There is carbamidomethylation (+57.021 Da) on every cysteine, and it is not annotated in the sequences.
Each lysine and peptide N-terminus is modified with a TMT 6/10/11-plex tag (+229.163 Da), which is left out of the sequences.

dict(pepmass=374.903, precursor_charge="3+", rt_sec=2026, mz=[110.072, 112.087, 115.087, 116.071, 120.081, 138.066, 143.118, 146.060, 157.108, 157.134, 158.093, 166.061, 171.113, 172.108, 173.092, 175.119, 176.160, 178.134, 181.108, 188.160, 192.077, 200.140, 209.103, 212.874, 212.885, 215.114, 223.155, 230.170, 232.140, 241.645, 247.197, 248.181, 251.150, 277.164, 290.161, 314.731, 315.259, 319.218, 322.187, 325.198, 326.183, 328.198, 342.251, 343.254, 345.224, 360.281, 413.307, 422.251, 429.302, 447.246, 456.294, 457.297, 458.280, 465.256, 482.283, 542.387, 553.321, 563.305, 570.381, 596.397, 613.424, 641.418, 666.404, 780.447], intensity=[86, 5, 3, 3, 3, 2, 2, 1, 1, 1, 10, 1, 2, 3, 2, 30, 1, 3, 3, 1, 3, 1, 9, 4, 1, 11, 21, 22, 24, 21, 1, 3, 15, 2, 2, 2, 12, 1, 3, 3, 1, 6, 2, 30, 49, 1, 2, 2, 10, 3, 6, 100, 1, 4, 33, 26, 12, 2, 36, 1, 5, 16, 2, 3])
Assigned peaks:
| m/z | ion |
|---|---|
| 175.12 | y1 |
| 232.14 | y2 |
| 345.22 | y3 |
| 482.28 | y4 |
| 241.65 | y4^2 |
| 553.32 | y5 |
| 277.16 | y5^2 |
| 666.40 | y6 |
| 780.45 | y7 |
| 343.25 | b1 |
| 457.30 | b2 |
| 570.38 | b3 |
| 641.42 | b4 |
| 157.11 | y1-H2O |
| 158.09 | y1-NH3 |
| 215.11 | y2-NH3 |
| 328.20 | y3-NH3 |
| 465.26 | y4-NH3 |
| 315.26 | a1 |
| 429.30 | a2 |
| 542.39 | a3 |
| 613.42 | a4 |
| 143.12 | int IG-CO |
| 171.11 | int IG |
| 181.11 | int AH-CO |
| 209.10 | int AH |
| 223.16 | int HI-CO |
| 251.15 | int HI |
| 322.19 | int LAH |
| 110.07 | immonium H |
| 112.09 | immonium R-NH3 |
| 230.17 | cleaved tag |
Proposed peptide: INLAHIGR
ID confidence: confident, 99%
Chemical formula: C47[13C]4H88N15[15N]O12
Share of listed intensity explained: 90%
Backbone bonds with an ion: 7 of 7
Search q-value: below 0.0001
Taxon: Synechococcus elongatus
Precursor neutral mass: 1121.687 Da
Stretches of unproven order: none

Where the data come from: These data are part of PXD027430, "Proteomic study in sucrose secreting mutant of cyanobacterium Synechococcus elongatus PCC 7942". Origin (species): Synechococcus elongatus PCC 7942 = FACHB-805. The sample: strain: PCC 7942. Digestion of the proteins employed trypsin. MS instrument: Q Exactive HF.